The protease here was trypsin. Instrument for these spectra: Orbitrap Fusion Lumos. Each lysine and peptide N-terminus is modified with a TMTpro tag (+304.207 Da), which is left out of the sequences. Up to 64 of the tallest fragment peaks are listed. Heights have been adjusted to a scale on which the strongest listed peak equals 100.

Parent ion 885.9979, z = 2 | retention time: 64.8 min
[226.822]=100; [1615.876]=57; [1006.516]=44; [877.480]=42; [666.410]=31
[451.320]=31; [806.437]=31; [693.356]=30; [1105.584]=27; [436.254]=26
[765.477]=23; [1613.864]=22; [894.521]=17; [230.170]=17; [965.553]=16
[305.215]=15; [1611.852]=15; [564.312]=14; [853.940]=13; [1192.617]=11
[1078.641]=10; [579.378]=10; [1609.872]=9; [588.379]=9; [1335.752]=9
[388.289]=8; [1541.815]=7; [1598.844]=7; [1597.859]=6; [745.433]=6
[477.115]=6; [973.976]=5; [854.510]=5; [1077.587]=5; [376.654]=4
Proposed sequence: MQELAQ[Deamidated]VSQK (prob. 0.99)
PTMs: deamidation on Q6
Formula: C64[13C]14H133N15[15N]4O24S
Calculated mass: 1769.9843 Da
Matched intensity: 57%
Bond coverage: 9 of 9
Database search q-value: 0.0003
Order not fixed by the main ion series: none
Peak identities:
intact tag 305.215
b1 436.254
y1 451.320
b2 564.312
y2 579.378
y3 666.410
b3 693.356
y4 765.477
b4 806.437
b5 877.480
y5 894.521
y6 965.553
b6 1006.516
a7 1077.587
y7 1078.641
b7 1105.584
b8 1192.617
y9 1335.752